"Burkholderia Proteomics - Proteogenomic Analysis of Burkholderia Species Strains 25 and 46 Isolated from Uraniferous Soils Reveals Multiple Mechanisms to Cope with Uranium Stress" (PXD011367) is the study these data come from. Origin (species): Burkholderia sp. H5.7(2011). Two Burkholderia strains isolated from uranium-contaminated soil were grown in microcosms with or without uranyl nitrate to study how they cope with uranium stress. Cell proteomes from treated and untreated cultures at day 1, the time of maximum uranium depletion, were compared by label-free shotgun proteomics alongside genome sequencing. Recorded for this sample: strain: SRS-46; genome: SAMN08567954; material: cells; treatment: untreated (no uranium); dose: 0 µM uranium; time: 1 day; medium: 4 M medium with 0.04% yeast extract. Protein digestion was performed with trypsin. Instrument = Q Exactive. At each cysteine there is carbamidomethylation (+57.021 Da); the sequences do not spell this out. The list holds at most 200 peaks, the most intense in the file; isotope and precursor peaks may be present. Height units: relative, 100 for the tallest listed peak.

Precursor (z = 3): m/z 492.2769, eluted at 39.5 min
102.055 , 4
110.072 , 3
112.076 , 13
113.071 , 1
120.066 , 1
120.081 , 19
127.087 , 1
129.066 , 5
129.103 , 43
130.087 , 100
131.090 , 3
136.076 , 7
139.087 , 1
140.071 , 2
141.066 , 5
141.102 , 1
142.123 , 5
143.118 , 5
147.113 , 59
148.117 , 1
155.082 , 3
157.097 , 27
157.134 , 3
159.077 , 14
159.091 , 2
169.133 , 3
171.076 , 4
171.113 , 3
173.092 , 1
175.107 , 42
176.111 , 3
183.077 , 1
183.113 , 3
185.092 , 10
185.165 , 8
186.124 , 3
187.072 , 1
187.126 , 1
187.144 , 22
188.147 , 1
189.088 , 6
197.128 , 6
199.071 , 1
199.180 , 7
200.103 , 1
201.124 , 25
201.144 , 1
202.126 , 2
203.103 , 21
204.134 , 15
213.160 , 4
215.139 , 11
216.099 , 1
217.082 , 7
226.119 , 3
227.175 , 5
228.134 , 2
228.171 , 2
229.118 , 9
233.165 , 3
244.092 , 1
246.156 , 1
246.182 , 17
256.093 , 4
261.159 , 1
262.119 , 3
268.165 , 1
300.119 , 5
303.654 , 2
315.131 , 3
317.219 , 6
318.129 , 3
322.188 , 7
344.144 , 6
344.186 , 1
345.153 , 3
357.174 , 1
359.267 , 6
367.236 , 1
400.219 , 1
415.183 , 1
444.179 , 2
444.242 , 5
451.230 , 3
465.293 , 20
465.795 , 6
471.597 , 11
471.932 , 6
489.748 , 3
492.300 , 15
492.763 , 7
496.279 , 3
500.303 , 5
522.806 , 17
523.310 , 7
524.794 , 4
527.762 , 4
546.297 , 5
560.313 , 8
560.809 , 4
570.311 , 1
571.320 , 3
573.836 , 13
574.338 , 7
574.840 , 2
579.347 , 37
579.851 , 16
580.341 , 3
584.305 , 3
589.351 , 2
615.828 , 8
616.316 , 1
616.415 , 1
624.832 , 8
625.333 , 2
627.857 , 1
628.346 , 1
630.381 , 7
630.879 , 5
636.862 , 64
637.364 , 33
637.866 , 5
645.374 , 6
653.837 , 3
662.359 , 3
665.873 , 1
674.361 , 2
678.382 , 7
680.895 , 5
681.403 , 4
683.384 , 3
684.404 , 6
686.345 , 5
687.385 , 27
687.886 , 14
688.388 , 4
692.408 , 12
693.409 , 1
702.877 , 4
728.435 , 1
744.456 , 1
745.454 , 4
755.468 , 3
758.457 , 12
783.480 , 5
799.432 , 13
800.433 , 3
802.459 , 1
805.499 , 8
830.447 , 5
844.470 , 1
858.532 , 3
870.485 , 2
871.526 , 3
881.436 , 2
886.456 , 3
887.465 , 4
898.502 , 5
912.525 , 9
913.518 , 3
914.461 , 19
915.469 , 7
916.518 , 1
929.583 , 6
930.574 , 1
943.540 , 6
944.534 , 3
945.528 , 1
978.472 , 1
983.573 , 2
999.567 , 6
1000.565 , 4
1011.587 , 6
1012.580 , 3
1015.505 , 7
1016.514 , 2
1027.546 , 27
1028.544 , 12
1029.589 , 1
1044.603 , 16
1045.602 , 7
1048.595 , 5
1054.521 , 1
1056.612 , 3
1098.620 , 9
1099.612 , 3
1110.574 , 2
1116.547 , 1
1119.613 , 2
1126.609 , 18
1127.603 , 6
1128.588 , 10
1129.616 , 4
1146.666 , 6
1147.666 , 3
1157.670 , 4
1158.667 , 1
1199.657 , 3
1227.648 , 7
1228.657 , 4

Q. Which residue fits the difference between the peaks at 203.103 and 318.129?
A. The gap equals 115.026 and corresponds to aspartate (D), which has a residue mass of 115.027.

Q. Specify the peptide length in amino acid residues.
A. Residues: 13.

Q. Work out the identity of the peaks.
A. 147.113 is y1 +K | 246.182 is y2 +V | 359.267 is y3 +L | 589.351 is y5 +TE | 745.454 is y6 +R | 858.532 is y7 +L | 929.583 is y8 +A | 465.293 is y8++ | 1044.603 is y9 +D | 522.806 is y9++ | 579.347 is y10++ +L | 636.862 is y11++ +D | 687.385 is y12++ +T | 203.103 is b2 +TT | 318.129 is b3 +D | 886.456 is b8 | 1116.547 is b10 +TE | 129.103 is y1-H2O | 130.087 is y1-NH3 | 228.171 is y2-H2O | 728.435 is y6-NH3 | 627.857 is y11-H2O++ | 628.346 is y11-NH3++ | 678.382 is y12-H2O++ | 185.092 is b2-H2O | 300.119 is b3-H2O | 175.107 is a2 | 159.077 is internal-DA-CO | 185.165 is internal-LV-CO | 187.072 is internal-DA | 189.088 is internal-TD-CO | 199.071 is internal-TD-H2O | 201.124 is internal-DL-CO | 213.160 is internal-LV | 217.082 is internal-TD | 229.118 is internal-DL | 344.144 is internal-DLD | 415.183 is internal-DLDA | 102.055 is immonium E | 131.090 is y1-NH3 M+1 | 148.117 is y1 M+1 | 176.111 is a2 M+1 | 202.126 is internal-DL-CO M+1 | 465.795 is y8++ M+1 | 523.310 is y9++ M+1 | 579.851 is y10++ M+1 | 637.364 is y11++ M+1 | 637.866 is y11++ M+2 | 687.886 is y12++ M+1 | 688.388 is y12++ M+2 | 1045.602 is y9 M+1

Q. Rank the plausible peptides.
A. TTDLDALRTELVK
Estimated confidence: 99%

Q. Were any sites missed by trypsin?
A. The sequence shows 1: after R8.

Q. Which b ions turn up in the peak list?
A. b2, b3, b8 and b10.

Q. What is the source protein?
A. Probable septum site-determining protein MinC (minC, A0AA89CHB4, Burkholderia cepacia), residues 25 to 37; it is shared, with other genes numbering 1.